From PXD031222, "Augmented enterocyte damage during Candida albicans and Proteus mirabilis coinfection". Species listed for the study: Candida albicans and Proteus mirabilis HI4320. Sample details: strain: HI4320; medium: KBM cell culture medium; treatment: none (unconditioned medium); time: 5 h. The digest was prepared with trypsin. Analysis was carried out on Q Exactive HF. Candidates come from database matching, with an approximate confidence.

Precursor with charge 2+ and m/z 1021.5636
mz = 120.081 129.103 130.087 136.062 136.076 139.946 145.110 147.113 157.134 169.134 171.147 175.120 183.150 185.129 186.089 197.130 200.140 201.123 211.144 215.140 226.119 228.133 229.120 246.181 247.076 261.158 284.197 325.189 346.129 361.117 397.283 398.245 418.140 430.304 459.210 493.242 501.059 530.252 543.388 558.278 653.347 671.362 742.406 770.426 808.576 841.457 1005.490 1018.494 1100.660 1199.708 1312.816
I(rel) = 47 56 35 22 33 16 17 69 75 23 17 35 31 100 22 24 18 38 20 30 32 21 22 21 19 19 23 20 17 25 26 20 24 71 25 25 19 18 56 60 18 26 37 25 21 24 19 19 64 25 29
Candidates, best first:
1) ALMDNGQLVTDELVIALVK, high
PTMs: none
Elemental formula: C90H156N22O29S
Theoretical neutral mass: 2041.1129 Da
Precursor mass error: -0.1 ppm
Share of listed intensity explained: 44%
Organism: Proteus mirabilis
Order taken from the database: A1-L2, M3-Q7, L8-V9, T10-V14, A16-L17
Ion assignments: 129.103 = y(1)-H2O, 130.087 = y(1)-NH3, 147.113 = y(1), 157.134 = a(2), 185.129 = b(2), 246.181 = y(2), 284.197 = int(VIA), 361.117 = int(MDN), 397.283 = int(LVIA), 418.140 = int(MDNG), 430.304 = y(4), 459.210 = int(TDEL), 543.388 = y(5), 1100.660 = y(10), 1312.816 = y(12)